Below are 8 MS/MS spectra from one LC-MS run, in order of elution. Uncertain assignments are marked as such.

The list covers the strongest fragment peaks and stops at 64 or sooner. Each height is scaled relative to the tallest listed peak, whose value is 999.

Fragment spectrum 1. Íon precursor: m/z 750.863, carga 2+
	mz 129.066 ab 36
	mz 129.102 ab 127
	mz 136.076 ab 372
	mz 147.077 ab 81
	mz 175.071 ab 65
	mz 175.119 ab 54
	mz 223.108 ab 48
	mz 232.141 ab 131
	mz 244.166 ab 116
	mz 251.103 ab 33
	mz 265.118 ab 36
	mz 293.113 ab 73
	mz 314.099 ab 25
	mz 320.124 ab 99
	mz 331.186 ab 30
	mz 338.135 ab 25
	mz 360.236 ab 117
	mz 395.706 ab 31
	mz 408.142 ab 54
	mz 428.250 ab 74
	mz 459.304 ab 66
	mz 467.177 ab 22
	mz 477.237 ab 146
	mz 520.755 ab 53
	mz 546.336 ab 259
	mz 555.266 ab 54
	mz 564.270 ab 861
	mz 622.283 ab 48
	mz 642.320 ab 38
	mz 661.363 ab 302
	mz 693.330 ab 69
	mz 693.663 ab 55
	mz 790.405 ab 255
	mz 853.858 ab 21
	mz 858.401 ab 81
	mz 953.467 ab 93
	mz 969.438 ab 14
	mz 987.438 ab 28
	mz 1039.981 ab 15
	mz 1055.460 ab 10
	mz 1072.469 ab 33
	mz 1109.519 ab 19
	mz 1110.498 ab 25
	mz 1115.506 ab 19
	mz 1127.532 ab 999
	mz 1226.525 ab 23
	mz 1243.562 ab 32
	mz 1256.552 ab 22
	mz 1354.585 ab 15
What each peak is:
129.102,y1-H2O
244.166,y2
428.250,y4
622.283,y11(2+)
642.320,b5
858.401,y8
969.438,y9-H2O
987.438,y9
1055.460,b9-NH3
1072.469,b9
1115.506,y10
1226.525,y11-NH3
1243.562,y11
1256.552,b11
1354.585,y12-NH3
Best hit: KQQQEPTCEPSPK picked at isotope +1
Est. probability: 90%
Formula: C62H102N18O23S; Bond coverage: 6 of 12

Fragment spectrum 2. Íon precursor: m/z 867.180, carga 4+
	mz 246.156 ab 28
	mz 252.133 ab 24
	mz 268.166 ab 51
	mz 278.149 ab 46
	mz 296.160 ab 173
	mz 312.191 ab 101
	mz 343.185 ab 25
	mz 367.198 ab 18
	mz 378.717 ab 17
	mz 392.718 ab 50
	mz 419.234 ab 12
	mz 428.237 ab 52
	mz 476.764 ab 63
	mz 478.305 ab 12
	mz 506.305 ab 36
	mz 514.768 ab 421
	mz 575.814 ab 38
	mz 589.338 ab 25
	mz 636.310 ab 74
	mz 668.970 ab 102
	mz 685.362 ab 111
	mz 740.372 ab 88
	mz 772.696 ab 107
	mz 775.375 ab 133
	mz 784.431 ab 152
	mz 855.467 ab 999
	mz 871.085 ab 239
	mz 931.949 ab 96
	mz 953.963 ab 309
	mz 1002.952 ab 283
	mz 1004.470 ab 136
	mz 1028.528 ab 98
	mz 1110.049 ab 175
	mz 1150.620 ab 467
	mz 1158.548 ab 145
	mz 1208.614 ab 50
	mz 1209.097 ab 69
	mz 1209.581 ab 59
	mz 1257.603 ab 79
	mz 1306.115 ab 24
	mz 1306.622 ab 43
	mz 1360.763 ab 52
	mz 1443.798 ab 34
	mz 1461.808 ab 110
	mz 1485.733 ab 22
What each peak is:
268.166,int. VAP
278.149,int. PPT-H2O
296.160,int. PPT
312.191,int. TPL
343.185,b6(2+)
367.198,int. APPT
392.718,b7(2+)
419.234,b8-H2O(2+)
428.237,b8(2+)
476.764,b9(2+)
514.768,y9(2+)
575.814,b11(2+)
668.970,y18(3+)
685.362,b6
772.696,y21(3+)
775.375,y7
784.431,b7
855.467,b8
871.085,y24(3+)
953.963,y18-H3PO4(2+)
1002.952,y18(2+)
1028.528,y9
1150.620,b11
1158.548,y21(2+)
1208.614,y23-H3PO4(2+)
1257.603,y23(2+)
1306.115,y24(2+)
1306.622,y24(2+) iso1
1360.763,b13
1443.798,b14-H2O
1461.808,b14
Best hit: LRGTQEVAPPTPLTPTSHTANTS[Phospho]PRPVSGMER
Est. probability: 80%

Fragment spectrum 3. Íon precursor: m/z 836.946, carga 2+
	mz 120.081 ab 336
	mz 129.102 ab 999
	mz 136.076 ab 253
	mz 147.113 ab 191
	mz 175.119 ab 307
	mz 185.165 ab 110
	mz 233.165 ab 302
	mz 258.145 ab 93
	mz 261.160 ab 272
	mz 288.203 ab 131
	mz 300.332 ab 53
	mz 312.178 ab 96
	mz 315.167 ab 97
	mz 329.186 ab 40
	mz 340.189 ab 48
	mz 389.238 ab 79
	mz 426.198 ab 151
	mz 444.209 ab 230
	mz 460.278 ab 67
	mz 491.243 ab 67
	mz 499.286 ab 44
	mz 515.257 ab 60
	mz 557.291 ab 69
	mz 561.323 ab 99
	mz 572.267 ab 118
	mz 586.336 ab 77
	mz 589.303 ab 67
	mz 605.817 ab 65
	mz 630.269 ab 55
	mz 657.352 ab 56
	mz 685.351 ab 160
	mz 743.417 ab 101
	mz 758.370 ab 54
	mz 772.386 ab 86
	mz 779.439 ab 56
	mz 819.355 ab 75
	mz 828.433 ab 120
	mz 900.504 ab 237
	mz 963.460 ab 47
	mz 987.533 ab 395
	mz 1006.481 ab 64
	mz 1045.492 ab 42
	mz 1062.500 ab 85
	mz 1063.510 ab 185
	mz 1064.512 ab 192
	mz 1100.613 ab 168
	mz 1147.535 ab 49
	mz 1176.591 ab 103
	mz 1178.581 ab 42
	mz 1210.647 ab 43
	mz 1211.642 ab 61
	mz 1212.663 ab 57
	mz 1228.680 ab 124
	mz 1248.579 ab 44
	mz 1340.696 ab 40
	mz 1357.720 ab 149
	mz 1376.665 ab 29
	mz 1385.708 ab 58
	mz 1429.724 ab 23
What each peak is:
129.102,y1-H2O
147.113,y1
258.145,y2-H2O
315.167,b3
340.189,int. PLE
389.238,y3
426.198,b4-H2O
444.209,b4
460.278,y4
499.286,int. KEQI
561.323,y5
572.267,b5
657.352,a6
685.351,b6
743.417,y13(2+)
772.386,b7
900.504,y8
987.533,y9
1100.613,y10
1211.642,y11-NH3
1228.680,y11
1340.696,y12-NH3
1357.720,y12
Best hit: DAKEQISPLETALEK picked at isotope +1
Est. probability: 99%
Formula: C72H122N18O27; Bond coverage: 10 of 14

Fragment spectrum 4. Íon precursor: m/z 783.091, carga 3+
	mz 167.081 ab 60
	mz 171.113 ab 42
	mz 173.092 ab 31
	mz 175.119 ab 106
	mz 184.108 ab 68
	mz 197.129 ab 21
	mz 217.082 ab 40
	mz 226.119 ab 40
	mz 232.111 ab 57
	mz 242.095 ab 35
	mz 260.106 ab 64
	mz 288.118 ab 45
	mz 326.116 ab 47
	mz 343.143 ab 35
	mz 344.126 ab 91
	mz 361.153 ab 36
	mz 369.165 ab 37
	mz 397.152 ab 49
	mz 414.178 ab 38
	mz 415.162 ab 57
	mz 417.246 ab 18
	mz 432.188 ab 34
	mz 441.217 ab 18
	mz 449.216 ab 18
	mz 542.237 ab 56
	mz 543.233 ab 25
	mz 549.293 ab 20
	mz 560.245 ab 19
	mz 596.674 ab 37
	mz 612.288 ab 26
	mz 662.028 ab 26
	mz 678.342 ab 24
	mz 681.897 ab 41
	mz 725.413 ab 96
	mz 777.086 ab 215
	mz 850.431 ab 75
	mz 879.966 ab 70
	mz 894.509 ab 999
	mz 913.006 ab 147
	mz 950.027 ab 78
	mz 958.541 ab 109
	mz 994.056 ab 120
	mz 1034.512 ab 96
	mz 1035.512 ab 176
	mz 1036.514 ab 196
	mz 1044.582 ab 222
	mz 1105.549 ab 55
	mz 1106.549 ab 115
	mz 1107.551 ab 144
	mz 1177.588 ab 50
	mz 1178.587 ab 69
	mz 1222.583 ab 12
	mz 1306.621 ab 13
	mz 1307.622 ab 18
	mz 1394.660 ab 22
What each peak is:
173.092,int. TA
175.119,y1
197.129,int. PV
226.119,int. QP
232.111,a2
242.095,b2-H2O
260.106,b2
343.143,b3-H2O
344.126,b3-NH3
361.153,b3
414.178,b4-H2O
415.162,b4-NH3
417.246,y3
432.188,b4
542.237,b5-H2O
560.245,b5
681.897,y12(2+)
725.413,y13(2+)
777.086,precursor-H2O(3+)
894.509,y16(2+)
950.027,y17-NH3(2+)
958.541,y17(2+)
994.056,y18(2+)
1044.582,y19(2+)
Best hit: QMTAQPQLSGPVIRQPPTLQ[Deamidated]R
Est. probability: 80%
Runners-up: QMTAQPQLSGPVIRQ[Deamidated]PPTLQR - 5%

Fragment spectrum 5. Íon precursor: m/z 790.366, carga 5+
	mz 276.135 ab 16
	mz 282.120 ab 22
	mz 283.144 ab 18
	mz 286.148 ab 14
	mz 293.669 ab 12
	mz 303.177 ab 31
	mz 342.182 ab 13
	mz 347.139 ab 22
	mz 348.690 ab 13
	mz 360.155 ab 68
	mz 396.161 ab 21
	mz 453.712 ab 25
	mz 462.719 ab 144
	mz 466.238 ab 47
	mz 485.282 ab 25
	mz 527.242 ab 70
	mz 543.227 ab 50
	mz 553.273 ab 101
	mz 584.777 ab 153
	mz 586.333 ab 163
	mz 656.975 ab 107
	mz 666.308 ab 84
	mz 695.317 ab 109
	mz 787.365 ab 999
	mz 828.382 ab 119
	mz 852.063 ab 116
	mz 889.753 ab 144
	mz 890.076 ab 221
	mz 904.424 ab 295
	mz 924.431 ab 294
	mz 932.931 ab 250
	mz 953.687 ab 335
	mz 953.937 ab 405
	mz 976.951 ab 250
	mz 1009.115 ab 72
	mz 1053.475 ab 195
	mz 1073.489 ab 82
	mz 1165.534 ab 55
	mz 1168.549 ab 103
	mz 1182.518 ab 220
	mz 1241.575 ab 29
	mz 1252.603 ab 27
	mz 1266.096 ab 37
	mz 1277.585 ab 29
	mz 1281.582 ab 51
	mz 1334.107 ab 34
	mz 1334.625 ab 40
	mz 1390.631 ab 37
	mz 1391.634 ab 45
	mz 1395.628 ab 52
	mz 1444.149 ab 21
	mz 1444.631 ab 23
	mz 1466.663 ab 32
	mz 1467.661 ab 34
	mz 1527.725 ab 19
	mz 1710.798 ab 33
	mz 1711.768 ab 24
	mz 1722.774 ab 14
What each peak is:
276.135,int. FQ
282.120,b3
286.148,y3-NH3
303.177,y3
342.182,int. PPF
360.155,int. PFD
396.161,b4
453.712,y8-H2O(2+)
462.719,y8(2+)
466.238,y4
527.242,y9(2+)
543.227,b5
553.273,y5
584.777,b11(2+)
666.308,b18(3+)
695.317,b19(3+)
787.365,y7
904.424,y16(2+)
924.431,y8
932.931,y17(2+)
1053.475,y9
1073.489,y20(2+)
1168.549,b11
1182.518,y10
1241.575,b23(2+)
1281.582,y11
1334.107,b25(2+)
1390.631,y25(2+)
1395.628,y12
1466.663,y13
1467.661,y13 iso1
1710.798,y15
Best hit: HSGNFPGRDSLPFDFQGHSGPPFANVEEHSFSYGGR[Methyl]
Est. probability: 85%
Formula: C177H243N51O54; Bond coverage: 19 of 35

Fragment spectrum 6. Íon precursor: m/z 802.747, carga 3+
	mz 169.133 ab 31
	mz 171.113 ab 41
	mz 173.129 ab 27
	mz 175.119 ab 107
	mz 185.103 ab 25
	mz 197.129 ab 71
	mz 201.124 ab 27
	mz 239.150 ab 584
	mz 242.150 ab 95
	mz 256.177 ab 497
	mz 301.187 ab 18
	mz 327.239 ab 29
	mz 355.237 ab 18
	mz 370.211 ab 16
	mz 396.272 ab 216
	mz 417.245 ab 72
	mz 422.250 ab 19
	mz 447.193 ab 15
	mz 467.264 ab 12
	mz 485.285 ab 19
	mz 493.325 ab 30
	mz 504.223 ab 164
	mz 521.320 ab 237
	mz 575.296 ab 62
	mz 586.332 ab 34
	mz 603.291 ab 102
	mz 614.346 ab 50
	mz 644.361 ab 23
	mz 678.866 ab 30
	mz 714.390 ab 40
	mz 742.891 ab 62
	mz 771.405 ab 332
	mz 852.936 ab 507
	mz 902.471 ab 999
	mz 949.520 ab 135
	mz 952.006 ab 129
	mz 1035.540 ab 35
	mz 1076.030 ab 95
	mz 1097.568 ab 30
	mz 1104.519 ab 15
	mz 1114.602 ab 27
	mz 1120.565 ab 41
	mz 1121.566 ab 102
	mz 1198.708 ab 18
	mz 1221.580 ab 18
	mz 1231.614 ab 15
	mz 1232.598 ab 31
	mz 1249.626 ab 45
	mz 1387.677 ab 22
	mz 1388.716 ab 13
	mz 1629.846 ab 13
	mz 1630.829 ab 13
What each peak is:
171.113,int. IG
175.119,y1
239.150,b2-NH3
242.150,int. QI
256.177,b2
370.211,int. QQI
417.245,y3
447.193,int. PC[Trioxidation]VV
504.223,b4
575.296,a5
603.291,b5
614.346,y10(2+)
678.866,y11(2+)
714.390,y12(2+)
742.891,y13(2+)
771.405,y14(2+)
852.936,y15(2+)
902.471,y16(2+)
952.006,y17(2+)
1076.030,y19(2+)
1097.568,y9-NH3
1114.602,y9
Best hit: VRPC[Trioxidation]VVYGGAEIGQQIRDLER
Est. probability: 90%
Formula: C101H168N32O34S; Bond coverage: 12 of 20

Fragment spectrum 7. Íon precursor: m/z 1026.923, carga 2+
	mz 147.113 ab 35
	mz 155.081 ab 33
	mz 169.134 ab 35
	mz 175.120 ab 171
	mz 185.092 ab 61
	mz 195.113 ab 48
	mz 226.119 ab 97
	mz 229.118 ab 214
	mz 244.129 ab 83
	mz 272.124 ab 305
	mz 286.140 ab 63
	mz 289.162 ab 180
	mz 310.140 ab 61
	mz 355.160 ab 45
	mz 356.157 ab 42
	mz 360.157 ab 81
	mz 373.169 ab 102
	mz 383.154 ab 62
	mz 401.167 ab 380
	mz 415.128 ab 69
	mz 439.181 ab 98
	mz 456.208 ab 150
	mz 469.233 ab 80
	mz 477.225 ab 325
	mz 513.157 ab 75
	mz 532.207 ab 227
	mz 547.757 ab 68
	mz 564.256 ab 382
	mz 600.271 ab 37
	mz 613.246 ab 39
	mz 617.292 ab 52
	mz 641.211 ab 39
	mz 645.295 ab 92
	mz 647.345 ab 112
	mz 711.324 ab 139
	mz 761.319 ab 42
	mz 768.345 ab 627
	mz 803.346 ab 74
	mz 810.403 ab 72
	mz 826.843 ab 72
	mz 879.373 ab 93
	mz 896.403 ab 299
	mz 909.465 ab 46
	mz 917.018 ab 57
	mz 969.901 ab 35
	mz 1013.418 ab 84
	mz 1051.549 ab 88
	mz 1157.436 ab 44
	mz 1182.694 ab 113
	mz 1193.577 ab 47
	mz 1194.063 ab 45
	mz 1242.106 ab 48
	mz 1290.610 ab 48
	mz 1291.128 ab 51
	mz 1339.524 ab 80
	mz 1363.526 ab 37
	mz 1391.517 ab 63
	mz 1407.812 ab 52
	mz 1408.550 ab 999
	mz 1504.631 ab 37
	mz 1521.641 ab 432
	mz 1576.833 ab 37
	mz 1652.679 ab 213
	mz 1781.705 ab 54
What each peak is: nothing assigned
Best hit: none found

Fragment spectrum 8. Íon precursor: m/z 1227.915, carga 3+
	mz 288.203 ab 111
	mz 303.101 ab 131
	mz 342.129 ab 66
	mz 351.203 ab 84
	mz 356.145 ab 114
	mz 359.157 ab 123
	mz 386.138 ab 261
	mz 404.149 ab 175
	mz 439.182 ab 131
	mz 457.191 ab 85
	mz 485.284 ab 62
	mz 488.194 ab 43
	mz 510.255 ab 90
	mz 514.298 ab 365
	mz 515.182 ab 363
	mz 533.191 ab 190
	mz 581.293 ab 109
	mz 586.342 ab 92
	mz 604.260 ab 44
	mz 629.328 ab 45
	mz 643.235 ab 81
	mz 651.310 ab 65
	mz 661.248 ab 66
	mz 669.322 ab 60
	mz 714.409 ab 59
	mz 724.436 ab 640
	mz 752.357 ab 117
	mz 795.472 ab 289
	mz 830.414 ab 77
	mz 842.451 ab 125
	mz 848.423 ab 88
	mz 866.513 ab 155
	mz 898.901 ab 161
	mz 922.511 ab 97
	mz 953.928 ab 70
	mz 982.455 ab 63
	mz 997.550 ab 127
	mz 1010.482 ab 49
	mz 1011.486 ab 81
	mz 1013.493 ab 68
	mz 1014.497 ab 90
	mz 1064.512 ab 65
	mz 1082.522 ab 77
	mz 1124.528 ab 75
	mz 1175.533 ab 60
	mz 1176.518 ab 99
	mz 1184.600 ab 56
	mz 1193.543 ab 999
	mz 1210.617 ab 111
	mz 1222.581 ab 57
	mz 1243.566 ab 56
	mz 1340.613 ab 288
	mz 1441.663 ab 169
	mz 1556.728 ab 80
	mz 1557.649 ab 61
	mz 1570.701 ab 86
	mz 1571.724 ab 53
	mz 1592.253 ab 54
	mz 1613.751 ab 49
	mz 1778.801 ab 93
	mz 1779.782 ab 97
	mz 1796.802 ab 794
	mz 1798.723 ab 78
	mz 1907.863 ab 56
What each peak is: nothing assigned
Best hit: no confident match

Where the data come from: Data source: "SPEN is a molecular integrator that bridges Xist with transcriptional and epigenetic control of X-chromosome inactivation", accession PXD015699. Sampled organism(s): Mus musculus. The digesting enzyme was trypsin. Instrument: Q Exactive HF-X, HCD.